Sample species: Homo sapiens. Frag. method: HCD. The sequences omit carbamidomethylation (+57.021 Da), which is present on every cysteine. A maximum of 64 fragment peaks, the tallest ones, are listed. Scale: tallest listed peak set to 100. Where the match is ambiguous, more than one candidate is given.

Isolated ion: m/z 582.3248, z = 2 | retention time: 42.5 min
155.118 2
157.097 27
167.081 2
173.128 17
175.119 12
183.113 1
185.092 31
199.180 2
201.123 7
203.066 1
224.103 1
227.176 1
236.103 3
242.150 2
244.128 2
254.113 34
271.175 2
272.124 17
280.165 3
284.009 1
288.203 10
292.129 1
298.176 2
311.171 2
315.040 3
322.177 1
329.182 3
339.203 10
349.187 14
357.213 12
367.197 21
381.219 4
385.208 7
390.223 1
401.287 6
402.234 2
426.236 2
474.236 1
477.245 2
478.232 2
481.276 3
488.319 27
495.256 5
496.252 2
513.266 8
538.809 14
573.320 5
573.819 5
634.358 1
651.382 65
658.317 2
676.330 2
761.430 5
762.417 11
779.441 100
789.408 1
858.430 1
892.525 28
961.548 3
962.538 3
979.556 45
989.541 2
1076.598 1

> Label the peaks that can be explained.
  175.119 y1 +R
  288.203 y2 +L
  401.287 y3 +I
  488.319 y4 +S
  651.382 y5 +Y
  779.441 y6 +Q
  390.223 y6++
  892.525 y7 +I
  979.556 y8 +S
  538.809 y9++ +P
  185.092 b2 +SP
  272.124 b3 +S
  385.208 b4 +I
  513.266 b5 +Q
  676.330 b6 +Y
  271.175 y2-NH3
  634.358 y5-NH3
  761.430 y6-H2O
  762.417 y6-NH3
  381.219 y6-H2O++
  961.548 y8-H2O
  962.538 y8-NH3
  481.276 y8-H2O++
  167.081 b2-H2O
  254.113 b3-H2O
  367.197 b4-H2O
  495.256 b5-H2O
  658.317 b6-H2O
  858.430 b8-H2O
  157.097 a2
  244.128 a3
  357.213 a4
  573.320 prec-H2O++
  173.128 int(SI-CO)
  183.113 int(SI-H2O)
  199.180 int(IL-CO)
  201.123 int(SI)
  227.176 int(IL)
  242.150 int(IQ)
  280.165 int(PSI-H2O)
  292.129 int(QY)
  298.176 int(PSI)
  311.171 int(SIQ-H2O)
  329.182 int(SIQ)
  426.236 int(PSIQ)
  573.819 prec-H2O++ M+1

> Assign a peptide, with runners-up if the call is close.
SPSIQYSILR
Chance of being right: 99%
Next best: nothing close

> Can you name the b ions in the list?
b2, b3, b4, b5 and b6.